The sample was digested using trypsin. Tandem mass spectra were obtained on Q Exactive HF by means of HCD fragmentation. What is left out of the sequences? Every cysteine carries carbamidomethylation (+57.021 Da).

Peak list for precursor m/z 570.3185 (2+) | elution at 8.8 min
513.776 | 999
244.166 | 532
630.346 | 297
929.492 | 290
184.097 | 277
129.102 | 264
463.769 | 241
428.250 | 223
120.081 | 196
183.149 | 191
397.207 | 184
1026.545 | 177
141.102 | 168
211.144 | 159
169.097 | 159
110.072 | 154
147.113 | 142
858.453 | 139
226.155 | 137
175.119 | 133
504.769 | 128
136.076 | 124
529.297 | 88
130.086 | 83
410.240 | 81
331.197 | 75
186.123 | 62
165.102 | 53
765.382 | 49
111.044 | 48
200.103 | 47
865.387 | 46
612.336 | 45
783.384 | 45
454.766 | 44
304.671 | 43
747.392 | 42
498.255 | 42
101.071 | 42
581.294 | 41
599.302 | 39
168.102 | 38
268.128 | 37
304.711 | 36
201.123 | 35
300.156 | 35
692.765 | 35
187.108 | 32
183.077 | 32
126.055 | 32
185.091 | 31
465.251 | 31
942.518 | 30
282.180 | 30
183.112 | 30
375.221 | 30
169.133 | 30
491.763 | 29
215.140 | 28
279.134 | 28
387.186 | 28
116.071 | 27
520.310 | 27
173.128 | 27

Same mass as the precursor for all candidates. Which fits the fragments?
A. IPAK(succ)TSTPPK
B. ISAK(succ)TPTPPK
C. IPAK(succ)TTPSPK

Answer C: IPAK(succ)TTPSPK. Matching the b and y ions to the spectrum gives 11 for A, 5 for B and 13 for C.

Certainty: 0.99
Labelled peaks:
  147.113 y1
  244.166 y2
  331.197 y3
  428.250 y4
  529.297 y5
  630.346 y6
  858.453 y7
  929.492 y8
  465.251 y8++
  1026.545 y9
  513.776 y9++
  211.144 b2
  282.180 b3
  129.102 y1-H2O
  130.086 y1-NH3
  226.155 y2-H2O
  410.240 y4-H2O
  612.336 y6-H2O
  504.769 y9-H2O++
  183.149 a2
  141.102 internal-PA-CO
  169.097 internal-PA
  185.091 internal-PS
  300.156 internal-AK(succ)
  387.186 internal-TTPS
  397.207 internal-PAK(succ)
  498.255 internal-PAK(succ)T
  599.302 internal-PAK(succ)TT